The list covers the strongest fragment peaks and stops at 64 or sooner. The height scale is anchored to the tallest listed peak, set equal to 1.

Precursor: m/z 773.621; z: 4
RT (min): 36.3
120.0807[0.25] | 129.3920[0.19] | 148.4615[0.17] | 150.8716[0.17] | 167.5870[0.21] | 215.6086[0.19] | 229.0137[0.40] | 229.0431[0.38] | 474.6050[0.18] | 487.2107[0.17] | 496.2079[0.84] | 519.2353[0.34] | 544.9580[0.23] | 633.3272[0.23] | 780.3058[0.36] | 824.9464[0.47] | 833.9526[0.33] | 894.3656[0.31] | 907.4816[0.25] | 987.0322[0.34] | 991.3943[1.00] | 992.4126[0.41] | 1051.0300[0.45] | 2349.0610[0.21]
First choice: [+57.0215]-KASGPPKGPSRASSVTTFTGEPNTC[+57.0215]PRC[+57.0215]S
Reliability: 15%
Competing matches: K[+57.0215]ASGPPKGPSRASSVTTFTGEPNTC[+57.0215]PRC[+57.0215]S (10%); KASGPPK[+57.0215]GPSRASSVTTFTGEPNTC[+57.0215]PRC[+57.0215]S (5%); none of these (70%)
The fragments leave the site open.
Observed mass: 3090.455 Da
Assignments, assuming the first: [(519.2353, "y4"), (780.3058, "y6"), (894.3656, "y7"), (991.3943, "y8"), (496.2079, "y8²⁺"), (833.9526, "b17²⁺"), (907.4816, "b18²⁺"), (1051.0300, "b21²⁺"), (487.2107, "y8-H2O²⁺"), (120.0807, "b2-H2O²⁺"), (824.9464, "b17-H2O²⁺")]

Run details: Derived from Homo sapiens. The digest was prepared with Lys-N. The mass spectrometer used was Orbitrap Eclipse, with HCD as the fragmentation method.